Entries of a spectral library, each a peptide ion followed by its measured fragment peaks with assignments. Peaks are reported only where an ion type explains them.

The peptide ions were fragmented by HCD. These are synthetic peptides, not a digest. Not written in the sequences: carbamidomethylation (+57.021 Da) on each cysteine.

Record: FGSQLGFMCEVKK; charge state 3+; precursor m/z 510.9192
120.081 Th, 49 "imm F"
129.102 Th, 12 "y_1-H2O"
147.113 Th, 6 "y_1"
177.102 Th, 9 "a_2"
205.097 Th, 18 "b_2"
420.187 Th, 3 "b_4"
449.221 Th, 4 "int LGFM"
499.742 Th, 17 "y_8²⁺"
504.916 Th, 82 "prec-H2O³⁺"
556.285 Th, 17 "y_9²⁺"
611.796 Th, 5 "y_10-NH3²⁺"
620.315 Th, 9 "y_10²⁺"
663.350 Th, 8 "y_5"
663.830 Th, 58 "y_11²⁺"
683.338 Th, 6 "y_12-H2O²⁺"
692.341 Th, 100 "y_12²⁺"
737.363 Th, 4 "b_7"
794.383 Th, 4 "y_6"
998.481 Th, 5 "y_8"
Match confidence: 99%